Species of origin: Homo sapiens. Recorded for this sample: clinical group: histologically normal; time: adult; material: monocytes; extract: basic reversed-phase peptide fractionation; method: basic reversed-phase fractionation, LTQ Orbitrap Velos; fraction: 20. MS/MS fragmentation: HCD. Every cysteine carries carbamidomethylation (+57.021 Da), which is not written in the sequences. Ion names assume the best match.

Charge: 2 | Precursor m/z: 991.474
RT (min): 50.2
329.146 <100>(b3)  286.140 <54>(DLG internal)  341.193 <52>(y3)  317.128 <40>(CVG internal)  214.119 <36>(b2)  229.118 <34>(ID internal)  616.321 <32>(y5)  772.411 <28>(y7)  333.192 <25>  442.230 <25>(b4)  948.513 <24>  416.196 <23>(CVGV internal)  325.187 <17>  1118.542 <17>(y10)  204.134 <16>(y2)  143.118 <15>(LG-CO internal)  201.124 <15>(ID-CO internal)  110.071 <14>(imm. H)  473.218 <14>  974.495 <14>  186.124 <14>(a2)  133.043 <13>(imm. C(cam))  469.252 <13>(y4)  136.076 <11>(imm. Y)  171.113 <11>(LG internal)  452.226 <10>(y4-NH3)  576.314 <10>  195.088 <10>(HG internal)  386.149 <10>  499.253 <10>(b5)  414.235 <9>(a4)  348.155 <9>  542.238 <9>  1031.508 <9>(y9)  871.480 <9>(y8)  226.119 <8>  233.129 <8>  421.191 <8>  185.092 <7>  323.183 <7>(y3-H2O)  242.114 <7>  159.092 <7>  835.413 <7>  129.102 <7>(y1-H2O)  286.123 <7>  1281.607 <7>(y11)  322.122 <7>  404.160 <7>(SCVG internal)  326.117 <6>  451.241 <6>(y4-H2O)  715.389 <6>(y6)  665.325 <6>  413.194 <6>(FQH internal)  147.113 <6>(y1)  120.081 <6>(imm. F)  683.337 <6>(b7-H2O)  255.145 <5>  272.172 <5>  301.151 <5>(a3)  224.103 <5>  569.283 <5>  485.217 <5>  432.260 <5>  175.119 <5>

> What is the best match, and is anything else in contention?
[Carbamyl]-GIDLGTTYSCVGVFQHGK
Probability correct: 0.99

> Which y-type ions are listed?
y1, y2, y3, y4, y5, y6, y7, y8, y9, y10 and y11.

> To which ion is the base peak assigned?
m/z 329.146 is assigned as b3, that is, the first 3 residues (GID), charge 1+.

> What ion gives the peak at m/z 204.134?
The identity of the m/z 204.134 peak is y2: the last 2 residues (GK), charge 1+.

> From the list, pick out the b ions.
b2, b3, b4 and b5.